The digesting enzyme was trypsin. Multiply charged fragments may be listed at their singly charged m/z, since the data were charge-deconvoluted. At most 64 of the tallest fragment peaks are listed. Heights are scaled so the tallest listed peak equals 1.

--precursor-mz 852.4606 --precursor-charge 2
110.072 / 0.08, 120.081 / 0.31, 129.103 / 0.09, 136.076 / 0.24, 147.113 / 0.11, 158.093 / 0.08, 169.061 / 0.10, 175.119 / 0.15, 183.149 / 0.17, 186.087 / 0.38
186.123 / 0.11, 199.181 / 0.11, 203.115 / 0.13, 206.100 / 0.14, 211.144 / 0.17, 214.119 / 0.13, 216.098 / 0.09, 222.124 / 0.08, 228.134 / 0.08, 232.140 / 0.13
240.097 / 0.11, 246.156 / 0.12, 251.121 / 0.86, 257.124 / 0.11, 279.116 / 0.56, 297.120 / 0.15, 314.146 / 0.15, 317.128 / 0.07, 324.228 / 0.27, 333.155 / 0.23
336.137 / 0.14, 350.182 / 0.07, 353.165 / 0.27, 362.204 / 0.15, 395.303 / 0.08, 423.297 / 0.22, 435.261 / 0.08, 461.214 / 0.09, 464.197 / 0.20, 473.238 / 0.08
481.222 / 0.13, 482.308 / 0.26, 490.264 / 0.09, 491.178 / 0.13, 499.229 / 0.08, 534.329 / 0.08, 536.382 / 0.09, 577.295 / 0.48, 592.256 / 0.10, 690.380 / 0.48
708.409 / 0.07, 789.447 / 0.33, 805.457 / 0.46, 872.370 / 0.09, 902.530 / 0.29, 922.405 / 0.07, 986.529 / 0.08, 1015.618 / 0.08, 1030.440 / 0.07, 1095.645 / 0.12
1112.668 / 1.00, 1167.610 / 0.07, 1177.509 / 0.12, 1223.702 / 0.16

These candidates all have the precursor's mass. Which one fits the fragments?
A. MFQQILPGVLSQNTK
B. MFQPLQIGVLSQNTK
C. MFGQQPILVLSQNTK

(C)
Count the b and y ions that match: 7 for A, 7 for B and 13 for C.

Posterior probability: 99%
Interpreted peaks:
* 147.11 = y1
* 362.20 = y3
* 490.26 = y4
* 577.30 = y5
* 690.38 = y6
* 789.45 = y7
* 902.53 = y8
* 1015.62 = y9
* 1112.67 = y10
* 279.12 = b2
* 336.14 = b3
* 464.20 = b4
* 592.26 = b5
* 129.10 = y1-H2O
* 473.24 = y4-NH3
* 1095.65 = y10-NH3
* 1223.70 = y11-NH3
* 251.12 = a2
* 158.09 = int(GQ-CO)
* 183.15 = int(PI-CO)
* 186.09 = int(GQ)
* 211.14 = int(PI)
* 216.10 = int(SQ)
* 257.12 = int(QQ)
* 314.15 = int(GQQ)
* 324.23 = int(PIL)
* 333.16 = int(FGQ)
* 423.30 = int(PILV)
* 461.21 = int(FGQQ)
* 536.38 = int(PILVL)
* 120.08 = F immonium